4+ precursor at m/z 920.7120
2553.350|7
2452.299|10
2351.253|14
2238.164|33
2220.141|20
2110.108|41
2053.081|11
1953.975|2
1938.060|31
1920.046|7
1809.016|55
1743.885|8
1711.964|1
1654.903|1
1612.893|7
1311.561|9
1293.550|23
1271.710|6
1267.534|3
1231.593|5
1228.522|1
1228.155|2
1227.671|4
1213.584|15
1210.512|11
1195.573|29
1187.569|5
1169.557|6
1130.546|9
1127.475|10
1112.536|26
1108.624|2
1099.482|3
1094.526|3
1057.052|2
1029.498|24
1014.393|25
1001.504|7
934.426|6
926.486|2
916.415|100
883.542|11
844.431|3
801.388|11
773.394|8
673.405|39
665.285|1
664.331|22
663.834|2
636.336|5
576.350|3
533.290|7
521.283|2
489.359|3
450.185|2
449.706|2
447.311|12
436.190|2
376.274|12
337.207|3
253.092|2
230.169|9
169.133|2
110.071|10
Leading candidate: [TMT6plex]-S[Phospho]FSMHDLTTIQGDEPVGQRPYQPLPEAK[TMT6plex], 55%; or [TMT6plex]-SFS[Phospho]MHDLTTIQGDEPVGQRPYQPLPEAK[TMT6plex], 45%
From protein: Receptor expression-enhancing protein 3 (REEP3, Q6NUK4)
Species: Homo sapiens
Precursor neutral mass: 3678.819 Da
Fragment assignments for the leading candidate: {"916.42": "b6-H3PO4", "1809.02": "y14", "2110.11": "y17", "673.41": "y4", "2238.16": "y18", "1938.06": "y15", "1014.39": "b6", "1029.50": "b7-H3PO4", "664.33": "b4-H3PO4", "2220.14": "y18-H2O", "2351.25": "y19", "447.31": "y2", "376.27": "y1", "1210.51": "b8-H2O", "801.39": "b5-H3PO4", "2053.08": "y16", "883.54": "y6", "1127.48": "b7", "110.07": "imm. H", "2452.30": "y20", "230.17": "intact tag", "1311.56": "b9-H2O", "1130.55": "b8-H3PO4", "1612.89": "y12", "2553.35": "y21", "533.29": "b3-H3PO4", "1920.05": "y15-H2O", "1271.71": "y9", "1231.59": "b9-H3PO4", "337.21": "y4^2+", "576.35": "y3", "1099.48": "a7", "253.09": "internal HD", "450.19": "b5^2+", "1711.96": "y13", "665.29": "b9^2+", "1228.52": "b8"}

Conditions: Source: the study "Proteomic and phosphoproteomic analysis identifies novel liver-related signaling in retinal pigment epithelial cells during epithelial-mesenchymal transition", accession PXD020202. Taxon: Homo sapiens. The sample: strain: hiPSC-derived retinal pigment epithelium (from IMR-90 fibroblast iPSCs); material: cells. The digestion used trypsin. Acquisition was done on Q Exactive. Where isotope peaks gave a fragment's charge, it was converted to its singly charged m/z.